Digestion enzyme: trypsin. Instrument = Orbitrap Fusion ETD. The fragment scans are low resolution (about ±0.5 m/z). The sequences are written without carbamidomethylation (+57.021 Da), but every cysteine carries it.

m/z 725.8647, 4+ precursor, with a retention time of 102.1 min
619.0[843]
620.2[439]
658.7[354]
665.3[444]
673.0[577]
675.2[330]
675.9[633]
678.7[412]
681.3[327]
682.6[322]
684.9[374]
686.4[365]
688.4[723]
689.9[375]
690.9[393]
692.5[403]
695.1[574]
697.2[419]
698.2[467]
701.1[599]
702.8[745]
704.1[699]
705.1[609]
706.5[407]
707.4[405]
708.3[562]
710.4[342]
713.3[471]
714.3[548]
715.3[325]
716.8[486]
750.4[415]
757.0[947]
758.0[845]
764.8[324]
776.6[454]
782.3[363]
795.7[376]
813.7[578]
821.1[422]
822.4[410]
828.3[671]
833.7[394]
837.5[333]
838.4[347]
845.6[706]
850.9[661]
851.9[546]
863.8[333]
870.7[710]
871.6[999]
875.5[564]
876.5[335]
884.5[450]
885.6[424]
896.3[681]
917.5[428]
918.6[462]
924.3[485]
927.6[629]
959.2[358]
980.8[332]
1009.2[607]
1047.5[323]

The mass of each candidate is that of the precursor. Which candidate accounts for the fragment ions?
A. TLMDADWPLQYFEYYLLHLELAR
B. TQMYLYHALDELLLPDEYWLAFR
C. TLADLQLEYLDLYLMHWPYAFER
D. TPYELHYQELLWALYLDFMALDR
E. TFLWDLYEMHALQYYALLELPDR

C (TLADLQLEYLDLYLMHWPYAFER). Count of matched b and y ions: 7 for A, 4 for B, 14 for C, 4 for D and 5 for E.

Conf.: confident
Annotated peaks: y6 (782.3); y11²⁺ (757.0); y14²⁺ (927.6); y15²⁺ (1009.2); b8 (884.5); b9 (1047.5); b12²⁺ (695.1); b13²⁺ (776.6)